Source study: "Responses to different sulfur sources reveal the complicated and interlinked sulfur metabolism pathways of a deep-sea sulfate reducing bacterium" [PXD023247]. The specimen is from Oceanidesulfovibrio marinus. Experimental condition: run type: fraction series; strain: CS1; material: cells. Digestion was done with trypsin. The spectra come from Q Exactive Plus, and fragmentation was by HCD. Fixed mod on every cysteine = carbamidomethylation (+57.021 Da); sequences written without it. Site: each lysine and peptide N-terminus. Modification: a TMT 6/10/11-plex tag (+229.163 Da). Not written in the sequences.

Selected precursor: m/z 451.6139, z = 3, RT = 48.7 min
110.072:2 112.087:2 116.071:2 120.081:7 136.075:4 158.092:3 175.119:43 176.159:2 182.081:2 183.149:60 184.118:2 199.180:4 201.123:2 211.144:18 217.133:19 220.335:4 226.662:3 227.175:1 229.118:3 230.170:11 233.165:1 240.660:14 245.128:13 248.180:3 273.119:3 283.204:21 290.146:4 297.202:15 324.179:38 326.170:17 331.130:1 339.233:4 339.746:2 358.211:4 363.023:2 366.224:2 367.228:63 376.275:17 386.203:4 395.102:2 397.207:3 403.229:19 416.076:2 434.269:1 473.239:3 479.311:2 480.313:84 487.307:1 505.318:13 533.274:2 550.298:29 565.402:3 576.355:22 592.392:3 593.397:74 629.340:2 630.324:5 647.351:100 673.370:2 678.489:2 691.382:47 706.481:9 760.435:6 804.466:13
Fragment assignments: 110.07 is H immonium, 112.09 is R-NH3 immonium, 120.08 is F immonium, 158.09 is y_1-NH3, 175.12 is y_1, 183.15 is int(IP-CO), 184.12 is b_1 2+, 199.18 is int(IL-CO), 201.12 is int(LD-CO), 211.14 is int(IP), 217.13 is int(PF-CO), 227.18 is int(IL), 229.12 is int(LD), 230.17 is intact tag, 240.66 is b_2 2+, 245.13 is int(PF), 273.12 is y_2-NH3, 290.15 is y_2, 297.20 is b_3 2+, 324.18 is y_5 2+, 339.23 is a_1, 358.21 is int(IPF), 367.23 is b_1, 386.20 is y_3-NH3, 403.23 is y_3, 473.24 is int(PFLD), 480.31 is b_2, 533.27 is y_4-NH3, 550.30 is y_4, 565.40 is a_3, 593.40 is b_3, 629.34 is y_5-H2O, 630.32 is y_5-NH3, 647.35 is y_5, 678.49 is a_4, 706.48 is b_4, 760.44 is y_6
Peptide: HILIPFLDR, probability 0.99
PTMs: only the fixed ones; Error: +1.5 ppm; Termini: one end was not made by the enzyme